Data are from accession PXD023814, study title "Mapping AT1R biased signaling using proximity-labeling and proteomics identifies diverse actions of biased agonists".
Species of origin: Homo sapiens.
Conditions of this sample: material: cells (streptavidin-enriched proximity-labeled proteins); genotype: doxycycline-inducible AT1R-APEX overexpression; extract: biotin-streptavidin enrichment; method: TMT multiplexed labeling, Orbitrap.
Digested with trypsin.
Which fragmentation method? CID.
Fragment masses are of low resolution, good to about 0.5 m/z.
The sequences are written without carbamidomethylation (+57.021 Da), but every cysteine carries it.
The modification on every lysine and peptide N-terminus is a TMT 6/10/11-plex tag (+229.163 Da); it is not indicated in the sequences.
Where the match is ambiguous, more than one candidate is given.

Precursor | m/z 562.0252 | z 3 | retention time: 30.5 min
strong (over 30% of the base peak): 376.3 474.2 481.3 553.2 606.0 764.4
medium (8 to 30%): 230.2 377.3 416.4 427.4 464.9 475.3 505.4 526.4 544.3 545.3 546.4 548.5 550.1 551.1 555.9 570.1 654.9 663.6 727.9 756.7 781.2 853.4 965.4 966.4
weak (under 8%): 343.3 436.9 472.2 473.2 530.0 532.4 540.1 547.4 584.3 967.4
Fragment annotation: 376.3 is y_1 | 475.3 is y_2 | 546.4 is y_3 | 853.4 is y_6 | 427.4 is y_6++ | 606.0 is y_7++ | 663.6 is y_8++ | 474.2 is b_2 | 416.4 is b_3++ | 464.9 is b_4++ | 570.1 is b_6++ | 377.3 is y_1 iso1 | 547.4 is y_3 iso1
Plausible peptides:
* EDKPPLAVK (secure, 99%)
Formula: C69[13C]12H137N14[15N]3O20 | Backbone bonds with an ion: 7 of 8 | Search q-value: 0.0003 | Protein: Plexin-D1 (PLXND1, Q9Y4D7) | Residues: 1730-1738